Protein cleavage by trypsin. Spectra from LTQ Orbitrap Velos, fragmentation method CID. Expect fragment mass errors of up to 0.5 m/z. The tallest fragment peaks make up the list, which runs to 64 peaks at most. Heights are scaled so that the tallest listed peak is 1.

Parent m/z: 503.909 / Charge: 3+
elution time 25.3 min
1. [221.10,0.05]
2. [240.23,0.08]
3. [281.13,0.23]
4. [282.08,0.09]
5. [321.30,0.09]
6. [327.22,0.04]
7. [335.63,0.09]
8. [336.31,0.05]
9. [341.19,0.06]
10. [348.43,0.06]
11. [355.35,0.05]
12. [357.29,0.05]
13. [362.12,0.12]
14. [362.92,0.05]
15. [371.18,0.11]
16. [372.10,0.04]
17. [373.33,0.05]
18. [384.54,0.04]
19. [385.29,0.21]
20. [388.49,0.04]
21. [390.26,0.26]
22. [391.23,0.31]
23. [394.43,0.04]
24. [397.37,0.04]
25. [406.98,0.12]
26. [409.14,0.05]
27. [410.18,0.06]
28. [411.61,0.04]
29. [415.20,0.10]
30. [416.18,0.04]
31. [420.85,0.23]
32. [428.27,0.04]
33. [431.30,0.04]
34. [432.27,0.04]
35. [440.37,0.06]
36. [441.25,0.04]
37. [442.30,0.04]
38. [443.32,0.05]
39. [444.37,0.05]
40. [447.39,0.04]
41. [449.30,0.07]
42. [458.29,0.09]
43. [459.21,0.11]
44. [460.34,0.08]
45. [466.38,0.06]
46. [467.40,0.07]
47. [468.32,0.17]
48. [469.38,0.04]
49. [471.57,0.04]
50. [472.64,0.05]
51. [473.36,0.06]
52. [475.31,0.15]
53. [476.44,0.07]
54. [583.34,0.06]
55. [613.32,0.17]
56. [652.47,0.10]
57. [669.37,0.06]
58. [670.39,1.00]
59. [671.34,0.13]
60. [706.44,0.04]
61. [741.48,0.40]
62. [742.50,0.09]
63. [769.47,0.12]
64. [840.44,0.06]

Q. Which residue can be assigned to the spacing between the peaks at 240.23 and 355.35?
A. The step is 115.12; aspartate (D) has residue mass 115.03 and matches it.

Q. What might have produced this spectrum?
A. {"K(+6)DGFESAVGEEDSK(+6)": "99%"}

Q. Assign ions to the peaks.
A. y2 (240.23), y6++ or b6++ (335.63), y3 (355.35), b7++ (371.18), y7++ (385.29), y8++ or b8++ (420.85), b9++ (449.30), b5 (583.34), y5 (613.32), b6-H2O or y6-H2O (652.47), y6 or b6 (670.39), b7 (741.48), b7 isotope (742.50), y7 (769.47)

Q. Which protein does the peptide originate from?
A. RNA-binding protein SRO9 (SRO9, P25567), residues 143 to 156.

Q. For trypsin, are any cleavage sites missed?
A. Count: 0.

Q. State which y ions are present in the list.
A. y2, y3, y5 and y7.